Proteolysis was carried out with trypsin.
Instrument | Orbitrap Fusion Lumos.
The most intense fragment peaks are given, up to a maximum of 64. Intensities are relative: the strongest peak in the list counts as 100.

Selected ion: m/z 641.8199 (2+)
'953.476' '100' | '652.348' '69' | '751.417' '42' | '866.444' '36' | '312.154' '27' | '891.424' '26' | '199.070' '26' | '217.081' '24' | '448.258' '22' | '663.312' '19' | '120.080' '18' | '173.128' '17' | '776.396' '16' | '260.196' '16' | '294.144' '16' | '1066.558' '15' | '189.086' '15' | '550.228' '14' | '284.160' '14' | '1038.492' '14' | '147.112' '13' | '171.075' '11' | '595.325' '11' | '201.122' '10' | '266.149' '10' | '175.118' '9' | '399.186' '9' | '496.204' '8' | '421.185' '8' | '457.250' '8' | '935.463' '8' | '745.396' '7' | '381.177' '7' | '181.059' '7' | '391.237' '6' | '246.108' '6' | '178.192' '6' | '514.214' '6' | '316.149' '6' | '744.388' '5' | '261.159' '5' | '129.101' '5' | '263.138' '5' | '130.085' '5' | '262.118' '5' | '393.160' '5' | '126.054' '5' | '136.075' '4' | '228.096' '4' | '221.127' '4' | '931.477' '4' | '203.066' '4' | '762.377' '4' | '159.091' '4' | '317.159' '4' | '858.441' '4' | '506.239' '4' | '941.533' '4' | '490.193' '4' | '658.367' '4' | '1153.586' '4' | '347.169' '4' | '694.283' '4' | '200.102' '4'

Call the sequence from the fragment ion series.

With m/z 641.8199 and charge 2+, the precursor has a neutral mass of 1281.625 Da.

y series, C-terminal end first, starting from the mass of water plus a proton (19.018):
y1 147.112: +128.094 = K
y2 260.196: +113.084 = L/I
y3 391.237: +131.041 = M
y4 448.258: +57.021 = G
y5 595.325: +147.067 = F
y6 652.348: +57.023 = G
y7 751.417: +99.069 = V
y8 866.444: +115.027 = D
y9 953.476: +87.032 = S
y10 1066.558: +113.082 = L/I
y11 1153.586: +87.028 = S
From the last y ion up to MH+: 129.05 = E

The peptide in the match is ESISDVGFGMLK, at 1281.627 Da by calculation. The ladders do not distinguish L from I.

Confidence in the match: near certain, 99%
Labelled peaks:
- y9, 953.476
- y6, 652.348
- y7, 751.417
- y8, 866.444
- b3-H2O, 312.154
- b2-H2O, 199.070
- b2, 217.081
- y4, 448.258
- imm(F), 120.080
- int(SI-CO), 173.128
- y2, 260.196
- y10, 1066.558
- a2, 189.086
- y1, 147.112
- y5, 595.325
- int(SI), 201.122
- b4-H2O, 399.186
- y9-H2O, 935.463
- y3, 391.237
- b5-H2O, 514.214
- int(ISD), 316.149
- y1-H2O, 129.101
- y1-NH3, 130.085
- int(GFG), 262.118
- int(GFGM), 393.160
- int(SD), 203.066
- y11, 1153.586